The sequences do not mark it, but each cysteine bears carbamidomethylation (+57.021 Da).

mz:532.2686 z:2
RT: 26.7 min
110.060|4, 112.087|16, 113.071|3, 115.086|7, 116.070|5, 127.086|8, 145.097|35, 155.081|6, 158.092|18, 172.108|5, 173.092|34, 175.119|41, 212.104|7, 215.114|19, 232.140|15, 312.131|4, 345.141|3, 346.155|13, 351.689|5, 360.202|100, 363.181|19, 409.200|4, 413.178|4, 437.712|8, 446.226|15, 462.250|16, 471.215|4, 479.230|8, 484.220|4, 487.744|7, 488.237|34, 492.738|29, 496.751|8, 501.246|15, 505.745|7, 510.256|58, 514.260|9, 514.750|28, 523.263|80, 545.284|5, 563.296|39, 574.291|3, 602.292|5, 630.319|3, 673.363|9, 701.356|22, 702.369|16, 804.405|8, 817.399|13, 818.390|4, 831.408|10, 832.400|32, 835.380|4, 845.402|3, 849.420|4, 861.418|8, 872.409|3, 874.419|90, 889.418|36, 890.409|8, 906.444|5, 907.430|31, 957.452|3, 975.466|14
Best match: ATGDRTVMGR
Conf.: almost certain, 99%
Mods: none
Molecular formula: C41H74N16O15S
Monoisotopic mass: 1062.5240 Da
Intensity explained: 75%
Bonds covered: 8 of 9
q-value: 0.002
Neutral mass: 1062.523 Da
Fragment matches:
ion	m/z
y1	175.119
y2	232.140
y3	363.181
y4	462.250
y5	563.296
y6^2	360.202
y8^2	446.226
y9^2	496.751
b2	173.092
b4	345.141
b5	501.246
b6	602.292
b7	701.356
b8	832.400
b9	889.418
y1-NH3	158.092
y2-NH3	215.114
y3-NH3	346.155
y5-H2O	545.284
y6-NH3	702.369
y6-NH3^2	351.689
y7-NH3	817.399
y7-NH3^2	409.200
y8-NH3	874.419
y8-NH3^2	437.712
y9-NH3	975.466
y9-H2O^2	487.744
y9-NH3^2	488.237
b2-H2O	155.081
b3-H2O	212.104
b5-NH3	484.220
a2	145.097
a6	574.291
a7	673.363
a8	804.405
parent-H2O^2	523.263
Imm-R-NH3	112.087

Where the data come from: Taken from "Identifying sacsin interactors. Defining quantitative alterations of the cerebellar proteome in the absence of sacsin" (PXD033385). The study's record names Homo sapiens and Mus musculus. Sample details: strain: C57BL/6; material: cerebellum; genotype: wild type; extract: whole tissue lysate (8 M urea); method: Orbitrap Exploris 480. The proteins had been digested by trypsin. The peptide ions were fragmented by HCD.